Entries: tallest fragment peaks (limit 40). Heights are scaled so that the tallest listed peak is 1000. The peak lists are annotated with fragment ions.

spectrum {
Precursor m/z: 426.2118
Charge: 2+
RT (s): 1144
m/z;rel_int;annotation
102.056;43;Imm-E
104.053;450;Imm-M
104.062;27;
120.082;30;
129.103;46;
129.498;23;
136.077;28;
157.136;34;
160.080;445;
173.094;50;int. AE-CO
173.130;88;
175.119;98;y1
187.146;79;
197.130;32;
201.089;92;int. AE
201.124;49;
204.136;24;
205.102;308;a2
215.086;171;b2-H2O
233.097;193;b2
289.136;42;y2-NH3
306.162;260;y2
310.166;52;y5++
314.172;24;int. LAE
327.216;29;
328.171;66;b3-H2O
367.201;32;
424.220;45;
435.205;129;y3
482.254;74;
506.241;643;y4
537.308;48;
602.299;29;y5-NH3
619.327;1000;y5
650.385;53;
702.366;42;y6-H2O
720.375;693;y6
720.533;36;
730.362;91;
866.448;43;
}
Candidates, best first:
1. MTLAEMR - 0.99
Chemical formula: C34H62N10O11S2
Theoretical neutral mass: 850.4041 Da
Mass error: +5.8 ppm
Matched intensity: 76%
Bond coverage: 6 of 6
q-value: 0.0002
Protein: Uncharacterized protein (C3Y92_17065, A0A4P6I4F2)
Position in protein: 1-7
Precursor neutral mass: 850.409 Da

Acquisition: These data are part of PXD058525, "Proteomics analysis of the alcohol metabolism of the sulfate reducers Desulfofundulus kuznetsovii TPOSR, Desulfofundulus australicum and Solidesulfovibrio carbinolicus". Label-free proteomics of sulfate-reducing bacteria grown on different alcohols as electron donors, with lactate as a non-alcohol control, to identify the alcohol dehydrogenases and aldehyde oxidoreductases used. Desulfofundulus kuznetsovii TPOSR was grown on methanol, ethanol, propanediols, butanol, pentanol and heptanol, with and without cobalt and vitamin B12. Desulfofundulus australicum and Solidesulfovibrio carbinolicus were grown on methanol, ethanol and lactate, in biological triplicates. Conditions of this sample: material: cells; genotype: wild type; treatment: electron donor: ethanol; dose: 20 mM; medium: sulfate basal medium with cobalt and vitamin B12; time: mid-exponential phase. The enzyme used for digestion was trypsin. Fragmentation: HCD; instrument: Orbitrap Exploris 480.